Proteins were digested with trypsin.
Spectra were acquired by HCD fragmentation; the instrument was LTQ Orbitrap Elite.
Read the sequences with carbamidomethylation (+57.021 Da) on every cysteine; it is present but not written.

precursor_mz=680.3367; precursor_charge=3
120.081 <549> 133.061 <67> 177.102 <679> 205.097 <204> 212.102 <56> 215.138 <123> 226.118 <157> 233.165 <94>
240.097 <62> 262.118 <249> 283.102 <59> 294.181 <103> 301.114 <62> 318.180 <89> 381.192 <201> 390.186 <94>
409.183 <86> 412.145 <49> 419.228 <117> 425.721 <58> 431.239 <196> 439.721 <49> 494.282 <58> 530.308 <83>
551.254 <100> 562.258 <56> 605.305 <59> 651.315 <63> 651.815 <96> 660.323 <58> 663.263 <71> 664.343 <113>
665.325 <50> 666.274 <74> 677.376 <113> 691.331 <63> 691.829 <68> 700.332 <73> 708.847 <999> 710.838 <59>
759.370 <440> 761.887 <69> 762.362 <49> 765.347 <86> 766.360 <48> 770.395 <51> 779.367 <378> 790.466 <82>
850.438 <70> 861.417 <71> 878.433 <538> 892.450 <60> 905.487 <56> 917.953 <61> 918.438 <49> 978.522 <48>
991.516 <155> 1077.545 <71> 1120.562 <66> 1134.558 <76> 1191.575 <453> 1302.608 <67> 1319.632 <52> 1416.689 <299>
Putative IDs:
#1 GFGFITPQGGGDDLFVHFK (confidence 0.99)
PTMs: none
Formula: C97H135N23O26
Backbone bonds with an ion: 15 of 18
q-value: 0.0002
Stretches of unproven order: G1-F2, G11-D12, F18-K19
Assignments: y2 at 294.181 | y3 at 431.239 | y4 at 530.308 | y5 at 677.376 | y6 at 790.466 | y7 at 905.487 | y9 at 1077.545 | y10 at 1134.558 | y11 at 1191.575 | y12 at 1319.632 | y12++ at 660.323 | y13 at 1416.689 | y13++ at 708.847 | y14++ at 759.370 | y17++ at 917.953 | b2 at 205.097 | b3 at 262.118 | b4 at 409.183 | y12-NH3 at 1302.608 | y12-H2O++ at 651.315 | y12-NH3++ at 651.815 | y13-NH3++ at 700.332 | b6-H2O at 605.305 | a2 at 177.102 | a4 at 381.192 | int(IT) at 215.138 | int(PQ) at 226.118 | int(GFI) at 318.180 | int(GFIT) at 419.228 | F immonium at 120.081